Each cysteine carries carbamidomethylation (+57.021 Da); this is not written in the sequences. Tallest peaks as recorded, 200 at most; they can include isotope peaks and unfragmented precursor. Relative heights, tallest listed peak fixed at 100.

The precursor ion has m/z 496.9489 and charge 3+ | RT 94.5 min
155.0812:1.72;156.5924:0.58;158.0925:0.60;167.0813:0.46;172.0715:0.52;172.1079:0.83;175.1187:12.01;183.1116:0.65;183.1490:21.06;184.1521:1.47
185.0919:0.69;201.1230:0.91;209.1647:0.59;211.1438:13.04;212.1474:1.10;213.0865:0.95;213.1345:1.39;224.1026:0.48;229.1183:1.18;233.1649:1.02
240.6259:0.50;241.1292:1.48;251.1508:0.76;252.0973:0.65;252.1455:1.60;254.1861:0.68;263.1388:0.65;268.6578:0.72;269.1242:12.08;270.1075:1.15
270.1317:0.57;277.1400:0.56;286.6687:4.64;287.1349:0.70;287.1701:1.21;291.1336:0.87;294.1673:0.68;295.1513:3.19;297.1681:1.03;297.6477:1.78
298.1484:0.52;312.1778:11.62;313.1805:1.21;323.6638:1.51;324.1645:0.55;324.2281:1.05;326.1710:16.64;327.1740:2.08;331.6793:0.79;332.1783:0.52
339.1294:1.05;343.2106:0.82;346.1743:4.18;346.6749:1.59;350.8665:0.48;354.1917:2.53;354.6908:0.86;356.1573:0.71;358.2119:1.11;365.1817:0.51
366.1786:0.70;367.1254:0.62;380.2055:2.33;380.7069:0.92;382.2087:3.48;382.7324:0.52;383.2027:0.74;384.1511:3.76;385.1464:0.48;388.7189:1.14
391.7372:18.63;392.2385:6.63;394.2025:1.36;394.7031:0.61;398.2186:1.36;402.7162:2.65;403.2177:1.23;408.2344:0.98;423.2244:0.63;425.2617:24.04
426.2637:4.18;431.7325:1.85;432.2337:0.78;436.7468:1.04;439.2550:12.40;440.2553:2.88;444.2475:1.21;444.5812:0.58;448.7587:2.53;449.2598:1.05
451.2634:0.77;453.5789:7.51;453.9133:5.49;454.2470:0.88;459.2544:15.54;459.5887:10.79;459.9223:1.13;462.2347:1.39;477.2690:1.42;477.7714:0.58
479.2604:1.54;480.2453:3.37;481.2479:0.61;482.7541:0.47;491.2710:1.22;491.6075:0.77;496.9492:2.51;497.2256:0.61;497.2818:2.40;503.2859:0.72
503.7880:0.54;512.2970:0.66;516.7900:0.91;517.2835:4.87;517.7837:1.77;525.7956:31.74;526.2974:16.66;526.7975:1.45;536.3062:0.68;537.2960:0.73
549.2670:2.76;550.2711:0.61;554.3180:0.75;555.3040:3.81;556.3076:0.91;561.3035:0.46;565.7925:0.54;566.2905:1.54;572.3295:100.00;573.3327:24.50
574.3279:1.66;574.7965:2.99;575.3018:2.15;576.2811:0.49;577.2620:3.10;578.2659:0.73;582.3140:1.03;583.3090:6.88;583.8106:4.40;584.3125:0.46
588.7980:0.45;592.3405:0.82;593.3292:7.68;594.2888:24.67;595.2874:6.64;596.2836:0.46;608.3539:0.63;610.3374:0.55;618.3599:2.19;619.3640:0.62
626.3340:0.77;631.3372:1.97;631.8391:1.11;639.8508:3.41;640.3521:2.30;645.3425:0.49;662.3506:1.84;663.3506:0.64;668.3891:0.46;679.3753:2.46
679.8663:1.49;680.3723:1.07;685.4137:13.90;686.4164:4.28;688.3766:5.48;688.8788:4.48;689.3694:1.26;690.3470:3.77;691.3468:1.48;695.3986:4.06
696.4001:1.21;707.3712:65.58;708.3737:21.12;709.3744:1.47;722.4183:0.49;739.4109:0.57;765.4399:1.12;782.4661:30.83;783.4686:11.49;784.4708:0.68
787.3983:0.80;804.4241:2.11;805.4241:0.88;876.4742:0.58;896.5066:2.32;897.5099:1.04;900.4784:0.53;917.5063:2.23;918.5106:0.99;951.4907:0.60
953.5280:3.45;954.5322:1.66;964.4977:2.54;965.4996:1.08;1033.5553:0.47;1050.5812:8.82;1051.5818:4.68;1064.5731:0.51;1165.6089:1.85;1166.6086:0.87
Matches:
* LPLDPGNPLFLHR (prob. 99%)
Monoisotopic mass: 1487.8249 Da
Precursor error: -0.0 ppm
Matched intensity: 87%
Bond coverage: 12 of 12
Precursor neutral mass: 1487.825 Da
Order taken from the database: none
Peak assignments: y4+ = 572.3295, b7+ = 707.3712, y9++ = 525.7956, y6+ = 782.4661, internal PLDPGN = 594.2888, y4+ 13C = 573.3327, y3+ = 425.2617, b7+ 13C = 708.3737, a2+ = 183.1490, y6++ = 391.7372, y9++ 13C = 526.2974, internal PLD = 326.1710, y12+++ = 459.2544, y5+ = 685.4137, b2+ = 211.1438, b4+ = 439.2550, internal PGN = 269.1242, y1+ = 175.1187, y2+ = 312.1778, y6+ 13C = 783.4686, y12+++ 13C = 459.5887, y9+ = 1050.5812, b6+ = 593.3292, y10++ = 583.3090, internal PLDPGN 13C = 595.2874, y6++ 13C = 392.2385, y12++ = 688.3766, y9-NH3++ = 517.2835, y9+ 13C = 1051.5818, y4++ = 286.6687, y12++ 13C = 688.8788, y10++ 13C = 583.8106, y5+ 13C = 686.4164, y3+ 13C = 426.2637, y4-NH3+ = 555.3040, b7-NH3+ = 690.3470, internal DPGN = 384.1511, internal GNPL = 382.2087, y8+ = 953.5280, y11++ = 639.8508, internal PLDPG = 480.2453, y2-NH3+ = 295.1513, y10-NH3++ = 574.7965, b4+ 13C = 440.2553, y7++ = 448.7587, p+++ = 496.9492, y12-H2O++ = 679.3753, p+++ 13C = 497.2818, y7+ = 896.5066, y11++ 13C = 640.3521, b9+ = 917.5063, y10-NH3++ 13C = 575.3018, b8+ = 804.4241, internal PLD 13C = 327.1740, y11-NH3++ = 631.3372, y10+ = 1165.6089, y9-NH3++ 13C = 517.7837, internal PG = 155.0812, y8+ 13C = 954.5322, internal PGNPL = 479.2604, y12-NH3++ = 679.8663, b7-NH3+ 13C = 691.3468, b7+ 13C2 = 709.3744, a2+ 13C = 184.1521, y9++ 13C2 = 526.7975, y8++ = 477.2690, y3++ = 213.1345, internal FLH = 398.2186, p-NH3+++ = 491.2710, y2+ 13C = 313.1805, y4++ 13C = 287.1701, internal LD = 229.1183, internal DPG = 270.1075, y12+++ 13C2 = 459.9223, y6-NH3+ = 765.4399, internal PLF = 358.2119, y11-NH3++ 13C = 631.8391, b2+ 13C = 212.1474, y12-NH3++ 13C = 680.3723, b3+ = 324.2281, y7++ 13C = 449.2598, y7+ 13C = 897.5099, b9+ 13C = 918.5106, y3-NH3+ = 408.2344, internal DP = 213.0865, internal LD-CO = 201.1230, y4-NH3+ 13C = 556.3076, b8+ 13C = 805.4241, y10+ 13C = 1166.6086, y5++ = 343.2106, b8-NH3+ = 787.3983, p-NH3+++ 13C = 491.6075, internal LH = 251.1508, y4-H2O+ = 554.3180, internal PGNP = 366.1786, internal DP-CO = 185.0919, b5+ = 536.3062, y6+ 13C2 = 784.4708, y2-H2O+ = 294.1673, internal PLDP = 423.2244, internal PLFLH = 608.3539, internal PLDPG 13C = 481.2479, y1-NH3+ = 158.0925, y2++ = 156.5924, y8++ 13C = 477.7714, b9-NH3+ = 900.4784, internal GN = 172.0715, b10+ = 1064.5731, y9-NH3+ = 1033.5553, y10++ 13C2 = 584.3125, y5-NH3+ = 668.3891

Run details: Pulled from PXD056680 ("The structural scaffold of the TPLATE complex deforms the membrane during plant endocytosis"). Organism: Arabidopsis thaliana. Proteolysis: trypsin.